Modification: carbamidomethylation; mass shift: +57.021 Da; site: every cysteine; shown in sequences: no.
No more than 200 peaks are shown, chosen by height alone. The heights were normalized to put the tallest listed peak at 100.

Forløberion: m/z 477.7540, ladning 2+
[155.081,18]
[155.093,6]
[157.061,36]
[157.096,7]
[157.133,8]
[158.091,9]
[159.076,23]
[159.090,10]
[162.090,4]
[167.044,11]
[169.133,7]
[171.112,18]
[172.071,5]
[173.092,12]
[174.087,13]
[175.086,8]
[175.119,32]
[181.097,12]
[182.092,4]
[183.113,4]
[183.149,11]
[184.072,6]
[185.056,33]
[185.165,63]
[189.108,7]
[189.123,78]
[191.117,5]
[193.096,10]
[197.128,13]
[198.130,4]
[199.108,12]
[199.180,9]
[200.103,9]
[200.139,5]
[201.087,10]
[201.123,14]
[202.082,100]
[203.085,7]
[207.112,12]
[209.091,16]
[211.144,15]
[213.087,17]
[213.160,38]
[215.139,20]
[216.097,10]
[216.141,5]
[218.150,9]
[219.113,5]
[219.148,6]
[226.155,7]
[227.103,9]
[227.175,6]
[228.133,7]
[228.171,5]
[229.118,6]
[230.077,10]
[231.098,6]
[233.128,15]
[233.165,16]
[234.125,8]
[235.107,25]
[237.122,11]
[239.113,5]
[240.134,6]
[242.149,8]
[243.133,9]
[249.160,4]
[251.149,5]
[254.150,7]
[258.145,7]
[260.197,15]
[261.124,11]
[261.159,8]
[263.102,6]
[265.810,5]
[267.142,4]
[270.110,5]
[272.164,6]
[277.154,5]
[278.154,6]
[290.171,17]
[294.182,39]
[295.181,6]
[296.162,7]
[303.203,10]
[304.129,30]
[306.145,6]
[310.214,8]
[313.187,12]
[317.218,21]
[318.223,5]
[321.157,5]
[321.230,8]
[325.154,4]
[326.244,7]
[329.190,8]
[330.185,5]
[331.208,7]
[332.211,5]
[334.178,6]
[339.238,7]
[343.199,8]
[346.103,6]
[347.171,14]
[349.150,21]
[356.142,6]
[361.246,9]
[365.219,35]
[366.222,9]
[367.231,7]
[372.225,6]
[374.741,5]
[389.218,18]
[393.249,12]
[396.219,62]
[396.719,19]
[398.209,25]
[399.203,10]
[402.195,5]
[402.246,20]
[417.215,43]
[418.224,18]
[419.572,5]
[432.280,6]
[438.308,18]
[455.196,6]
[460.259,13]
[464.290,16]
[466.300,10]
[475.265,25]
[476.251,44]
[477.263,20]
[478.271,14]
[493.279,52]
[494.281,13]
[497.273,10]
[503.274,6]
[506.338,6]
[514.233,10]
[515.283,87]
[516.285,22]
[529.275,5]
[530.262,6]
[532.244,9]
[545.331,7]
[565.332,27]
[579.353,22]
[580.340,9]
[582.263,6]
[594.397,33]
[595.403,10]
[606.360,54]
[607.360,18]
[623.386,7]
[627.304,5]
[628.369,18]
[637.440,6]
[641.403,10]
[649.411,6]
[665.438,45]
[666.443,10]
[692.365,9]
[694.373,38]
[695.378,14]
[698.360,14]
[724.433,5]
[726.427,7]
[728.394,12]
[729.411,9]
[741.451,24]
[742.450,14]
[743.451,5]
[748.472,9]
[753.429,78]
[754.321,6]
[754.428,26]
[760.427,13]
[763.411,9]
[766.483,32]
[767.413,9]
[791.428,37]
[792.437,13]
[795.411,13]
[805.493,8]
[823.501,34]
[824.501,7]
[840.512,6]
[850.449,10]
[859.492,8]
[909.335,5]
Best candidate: SNFIQAFK
Conf.: near certain
PTMs: none
Formula: C45H67N11O12
Monoisotopic mass: 953.4971 Da
Matched intensity: 22%
Backbone bonds with an ion: 5 of 7
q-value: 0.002
From protein: M23ase beta-sheet core domain-containing protein (aq_1743, O67629)
Protein positions: 241-248
Precursor neutral mass: 953.493 Da
Ions assigned: a2 = 174.09; b2-18 = 184.07; b2-17 = 185.06; b2 = 202.08; b2+i = 203.09; y2-17 = 277.15; y2 = 294.18; internal IQA = 313.19; a3 = 321.16; internal QAF = 347.17; b3 = 349.15; y3 = 365.22; y3+i = 366.22; internal FIQ = 389.22; internal FIQA = 460.26; y4-18 = 475.27; y4 = 493.28; y4+i = 494.28; y5 = 606.36; y5+i = 607.36; y6 = 753.43; y6+i = 754.43; y7-17 = 850.45

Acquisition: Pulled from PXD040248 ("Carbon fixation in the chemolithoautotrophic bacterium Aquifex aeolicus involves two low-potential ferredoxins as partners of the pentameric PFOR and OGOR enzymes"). The sample was obtained from Aquifex aeolicus. Experimental condition: strain: VF5; material: cells; medium: SME mineral medium with thiosulfate under H2/CO2; time: late exponential phase; extract: total protein extract (5% SDS), S-Trap digestion. Proteolytic enzyme: trypsin. Note that the data were acquired on Q Exactive with HCD fragmentation.